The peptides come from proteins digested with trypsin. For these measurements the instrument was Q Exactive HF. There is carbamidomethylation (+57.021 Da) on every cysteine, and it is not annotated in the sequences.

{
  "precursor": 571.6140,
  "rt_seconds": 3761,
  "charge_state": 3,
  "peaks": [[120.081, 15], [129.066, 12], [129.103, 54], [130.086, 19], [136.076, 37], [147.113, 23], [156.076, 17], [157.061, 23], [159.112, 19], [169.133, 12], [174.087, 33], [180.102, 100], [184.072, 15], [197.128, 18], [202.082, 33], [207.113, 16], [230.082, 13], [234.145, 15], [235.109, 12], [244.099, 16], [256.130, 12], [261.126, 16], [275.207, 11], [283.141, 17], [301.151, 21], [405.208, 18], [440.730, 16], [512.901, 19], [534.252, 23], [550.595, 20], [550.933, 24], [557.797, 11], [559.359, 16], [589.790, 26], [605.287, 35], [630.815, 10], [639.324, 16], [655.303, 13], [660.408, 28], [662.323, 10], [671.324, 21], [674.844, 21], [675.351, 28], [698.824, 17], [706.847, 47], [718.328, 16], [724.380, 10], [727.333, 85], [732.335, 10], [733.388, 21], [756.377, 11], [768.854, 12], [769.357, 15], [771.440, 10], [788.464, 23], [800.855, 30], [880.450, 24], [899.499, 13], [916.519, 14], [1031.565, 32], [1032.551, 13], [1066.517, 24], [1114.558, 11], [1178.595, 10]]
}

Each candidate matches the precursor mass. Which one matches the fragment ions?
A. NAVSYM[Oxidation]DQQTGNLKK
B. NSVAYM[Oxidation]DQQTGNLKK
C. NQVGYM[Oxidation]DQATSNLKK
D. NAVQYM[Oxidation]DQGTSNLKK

Choice B (NSVAYM[Oxidation]DQQTGNLKK).

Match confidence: 99%
Annotated peaks:
129.10: y1-H2O
130.09: y1-NH3
136.08: Imm-Y
147.11: y1
174.09: a2
184.07: b2-H2O
202.08: b2
275.21: y2
283.14: b3-H2O
301.15: b3
557.80: y10-CH4SO^2
559.36: y5
589.79: y10^2
639.32: y11-CH4SO^2
660.41: y6
662.32: y11-H2O^2
671.32: y11^2
674.84: y12-CH4SO^2
675.35: y12-CH4SO^2 iso1
706.85: y12^2
724.38: y13-CH4SO^2
756.38: y13^2
771.44: y7-NH3
788.46: y7
899.50: y8-NH3
916.52: y8
1031.57: y9
1178.60: y10